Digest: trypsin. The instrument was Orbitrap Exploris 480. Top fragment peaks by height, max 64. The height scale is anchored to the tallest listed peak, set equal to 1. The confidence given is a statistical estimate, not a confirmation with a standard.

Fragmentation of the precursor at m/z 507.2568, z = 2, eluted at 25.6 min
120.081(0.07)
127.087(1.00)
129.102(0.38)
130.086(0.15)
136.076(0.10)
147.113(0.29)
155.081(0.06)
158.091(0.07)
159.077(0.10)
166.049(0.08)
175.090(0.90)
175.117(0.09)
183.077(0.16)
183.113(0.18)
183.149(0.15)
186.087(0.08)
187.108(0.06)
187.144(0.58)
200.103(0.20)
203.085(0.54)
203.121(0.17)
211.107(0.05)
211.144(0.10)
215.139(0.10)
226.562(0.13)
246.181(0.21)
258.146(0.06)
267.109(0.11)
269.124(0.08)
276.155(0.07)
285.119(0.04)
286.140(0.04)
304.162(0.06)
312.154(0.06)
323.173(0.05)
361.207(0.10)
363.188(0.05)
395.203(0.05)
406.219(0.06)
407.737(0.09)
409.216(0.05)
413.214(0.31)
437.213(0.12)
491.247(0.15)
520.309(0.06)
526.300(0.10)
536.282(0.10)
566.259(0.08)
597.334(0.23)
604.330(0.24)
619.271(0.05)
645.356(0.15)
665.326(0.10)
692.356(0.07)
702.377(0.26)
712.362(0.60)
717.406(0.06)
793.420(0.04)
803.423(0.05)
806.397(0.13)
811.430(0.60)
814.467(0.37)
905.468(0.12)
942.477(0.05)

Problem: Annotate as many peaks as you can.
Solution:
* 175.090 = a2
* 811.430 = y7
* 712.362 = y6
* 203.085 = b2
* 129.102 = y1-H2O
* 413.214 = y3
* 147.113 = y1
* 597.334 = y5
* 130.086 = y1-NH3
* 437.213 = int. DALH
* 526.300 = y4
* 276.155 = y2
* 406.219 = y7++
* 258.146 = y2-H2O
* 942.477 = y8
* 395.203 = y3-H2O
* 793.420 = y7-H2O
* 286.140 = int. VDA

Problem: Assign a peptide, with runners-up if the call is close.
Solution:
1. AMVDALHEK (99%)

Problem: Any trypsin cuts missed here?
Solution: Zero missed sites.